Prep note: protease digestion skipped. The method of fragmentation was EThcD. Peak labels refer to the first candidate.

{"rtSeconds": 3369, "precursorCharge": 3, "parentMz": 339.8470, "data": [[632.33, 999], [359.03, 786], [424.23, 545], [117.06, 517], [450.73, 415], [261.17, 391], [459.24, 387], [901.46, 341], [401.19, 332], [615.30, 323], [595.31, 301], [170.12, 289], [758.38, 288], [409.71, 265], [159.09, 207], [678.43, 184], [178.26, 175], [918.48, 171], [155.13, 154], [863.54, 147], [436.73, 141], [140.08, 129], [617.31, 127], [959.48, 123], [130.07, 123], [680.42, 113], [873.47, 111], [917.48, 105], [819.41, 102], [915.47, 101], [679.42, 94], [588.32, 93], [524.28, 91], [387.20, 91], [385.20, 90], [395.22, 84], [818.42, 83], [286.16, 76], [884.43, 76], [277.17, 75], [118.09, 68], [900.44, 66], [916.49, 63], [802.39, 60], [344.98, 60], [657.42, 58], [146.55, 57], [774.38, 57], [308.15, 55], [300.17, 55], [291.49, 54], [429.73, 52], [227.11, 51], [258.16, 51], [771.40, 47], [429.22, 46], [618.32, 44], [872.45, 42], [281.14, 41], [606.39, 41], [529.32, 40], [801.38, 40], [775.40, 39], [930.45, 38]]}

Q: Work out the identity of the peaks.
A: 632.33 [c5], 424.23 [c3], 450.73 [b7++], 261.17 [c2], 459.24 [c7++], 401.19 [b6++], 615.30 [b5], 595.31 [z5], 758.38 [z6], 409.71 [c6++], 159.09 [imm W], 917.48 [c7], 524.28 [z4], 286.16 [internal WV], 118.09 [y1], 900.44 [b7], 308.15 [b5++], 227.11 [b2-NH3], 258.16 [internal WV-CO], 872.45 [a7], 801.38 [b6]

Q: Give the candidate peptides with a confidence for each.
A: SRYAHWVV (confidence 0.99)